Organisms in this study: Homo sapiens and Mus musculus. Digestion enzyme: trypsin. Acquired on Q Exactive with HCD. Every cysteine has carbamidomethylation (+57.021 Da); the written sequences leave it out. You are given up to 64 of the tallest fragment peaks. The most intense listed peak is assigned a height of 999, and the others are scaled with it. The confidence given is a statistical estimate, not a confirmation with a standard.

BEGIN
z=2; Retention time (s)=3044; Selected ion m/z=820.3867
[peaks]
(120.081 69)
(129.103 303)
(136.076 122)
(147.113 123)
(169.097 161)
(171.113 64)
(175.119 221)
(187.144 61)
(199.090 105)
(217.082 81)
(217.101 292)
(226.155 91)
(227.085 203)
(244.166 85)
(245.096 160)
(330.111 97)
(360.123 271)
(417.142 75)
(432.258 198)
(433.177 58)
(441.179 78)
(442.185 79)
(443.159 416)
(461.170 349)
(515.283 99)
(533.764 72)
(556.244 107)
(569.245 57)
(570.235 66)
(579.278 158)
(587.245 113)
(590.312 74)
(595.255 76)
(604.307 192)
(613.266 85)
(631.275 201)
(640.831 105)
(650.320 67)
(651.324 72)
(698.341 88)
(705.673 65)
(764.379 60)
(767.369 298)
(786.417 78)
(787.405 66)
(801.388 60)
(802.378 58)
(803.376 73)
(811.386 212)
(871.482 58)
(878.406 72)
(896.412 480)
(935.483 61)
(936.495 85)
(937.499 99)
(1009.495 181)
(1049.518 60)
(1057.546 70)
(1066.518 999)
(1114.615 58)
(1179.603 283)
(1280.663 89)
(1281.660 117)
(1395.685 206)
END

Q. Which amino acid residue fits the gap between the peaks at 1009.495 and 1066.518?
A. Delta = 57.023; match: glycine (G) (residue mass 57.021).

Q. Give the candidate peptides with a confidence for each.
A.
  [Delta:H(2)C(2)]-AM[Oxidation]DTLGIEYGDKER (fairly confident, 85%)

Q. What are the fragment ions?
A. imm. Y at 136.076, internal LG at 171.113, y_1 at 175.119, internal DT at 217.082, a_2 at 217.101, b_2-H2O at 227.085, b_2 at 245.096, b_3 at 360.123, y_3 at 432.258, a_4 at 433.177, b_4-H2O at 443.159, b_4 at 461.170, y_9 2+ at 533.764, b_5-H2O at 556.244, y_5 at 604.307, b_6-H2O at 613.266, b_6 at 631.275, y_11 2+ at 640.831, y_12 2+ at 698.341, y_6 at 767.369, prec-H2O 2+ at 811.386, y_7-H2O at 878.406, y_7 at 896.412, y_8 at 1009.495, y_9 at 1066.518, y_10 at 1179.603, y_11 at 1280.663, y_11 isotope at 1281.660, y_12 at 1395.685

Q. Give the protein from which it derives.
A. Guanine nucleotide-binding protein G(o) subunit alpha (GNAO1, P09471, Homo sapiens), residues 87 to 100.

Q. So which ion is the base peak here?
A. The peak at m/z 1066.518 is assigned to y_9, which represents the last 9 residues (GIEYGDKER), charge 1+.

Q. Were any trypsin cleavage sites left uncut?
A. 1, after K12.

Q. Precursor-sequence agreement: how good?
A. The expected m/z is 820.3852, making the error +1.8 ppm.